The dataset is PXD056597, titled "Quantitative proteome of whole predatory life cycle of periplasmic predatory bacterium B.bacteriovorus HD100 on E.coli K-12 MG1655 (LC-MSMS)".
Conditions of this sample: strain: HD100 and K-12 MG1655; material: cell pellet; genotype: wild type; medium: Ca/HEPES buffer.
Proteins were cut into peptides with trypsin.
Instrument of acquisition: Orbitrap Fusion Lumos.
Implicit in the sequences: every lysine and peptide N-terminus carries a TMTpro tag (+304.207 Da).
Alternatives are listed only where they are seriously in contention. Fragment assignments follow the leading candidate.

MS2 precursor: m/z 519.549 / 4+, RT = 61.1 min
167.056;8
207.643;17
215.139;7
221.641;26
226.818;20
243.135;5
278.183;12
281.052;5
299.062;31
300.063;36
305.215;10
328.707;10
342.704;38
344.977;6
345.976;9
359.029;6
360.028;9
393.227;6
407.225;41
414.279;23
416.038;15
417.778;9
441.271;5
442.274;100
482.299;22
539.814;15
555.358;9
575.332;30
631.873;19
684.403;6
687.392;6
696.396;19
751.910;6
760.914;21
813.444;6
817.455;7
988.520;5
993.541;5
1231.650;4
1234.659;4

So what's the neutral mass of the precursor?
That works out to 2074.167 Da: (m/z − 1.00728) × 4.

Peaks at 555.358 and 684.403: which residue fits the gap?
Here the gap is 129.045, a match for glutamate (E) with its residue mass of 129.043.

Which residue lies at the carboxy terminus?
Arginine (R).

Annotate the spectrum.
[(417.78, "y4^2"), (482.30, "y5^2 +E"), (539.81, "y6^2 +D"), (575.33, "y7^2 +A"), (631.87, "y8^2 +L"), (696.40, "y9^2 +E"), (760.91, "y10^2 +E"), (817.46, "y11^2 +L"), (442.27, "b1 +H"), (221.64, "b1^2"), (555.36, "b2 +L"), (278.18, "b2^2"), (684.40, "b3 +E"), (342.70, "b3^2"), (813.44, "b4 +E"), (407.23, "b4^2"), (687.39, "y9-H2O^2"), (751.91, "y10-H2O^2"), (414.28, "a1"), (215.14, "LE-CO internal"), (243.14, "LE internal"), (305.22, "intact tag")]

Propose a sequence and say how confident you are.
HLEELADEINKR
Estimated confidence: confident, 99%

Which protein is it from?
Lipoprotein signal peptidase (lspA, Q6MIB9), residues 280 to 291.

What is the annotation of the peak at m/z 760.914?
For m/z 760.914, the assignment is y10^2: the last 10 residues (EELADEINKR), charge 2+.

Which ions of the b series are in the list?
b1, b2, b3 and b4.